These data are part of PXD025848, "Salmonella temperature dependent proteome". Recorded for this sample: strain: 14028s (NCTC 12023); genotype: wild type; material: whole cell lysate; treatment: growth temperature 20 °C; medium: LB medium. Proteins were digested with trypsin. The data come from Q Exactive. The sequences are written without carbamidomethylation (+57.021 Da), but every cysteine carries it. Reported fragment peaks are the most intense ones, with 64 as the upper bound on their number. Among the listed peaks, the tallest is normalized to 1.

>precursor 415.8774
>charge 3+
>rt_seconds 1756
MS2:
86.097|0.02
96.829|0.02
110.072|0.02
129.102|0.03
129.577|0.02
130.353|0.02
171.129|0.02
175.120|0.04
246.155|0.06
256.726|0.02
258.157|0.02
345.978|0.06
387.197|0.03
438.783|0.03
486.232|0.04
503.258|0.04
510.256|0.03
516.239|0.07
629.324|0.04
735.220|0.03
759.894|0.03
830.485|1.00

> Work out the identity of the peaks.
y1 +R at 175.120 | y2 +A at 246.155 | y4 +QE at 503.258 | b2 +TR at 258.157 | b3 +E at 387.197 | b4 +E at 516.239 | b5 +L at 629.324 | y4-NH3 at 486.232 | immonium L/I at 86.097

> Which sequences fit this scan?
TREELNQEAR [99%]

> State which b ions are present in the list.
b2, b3, b4 and b5.

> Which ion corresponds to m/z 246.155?
That's y2 at m/z 246.155, in other words the last 2 residues (AR), charge 1+.

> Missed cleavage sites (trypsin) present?
Cleavage was missed after R2, for a total of 1.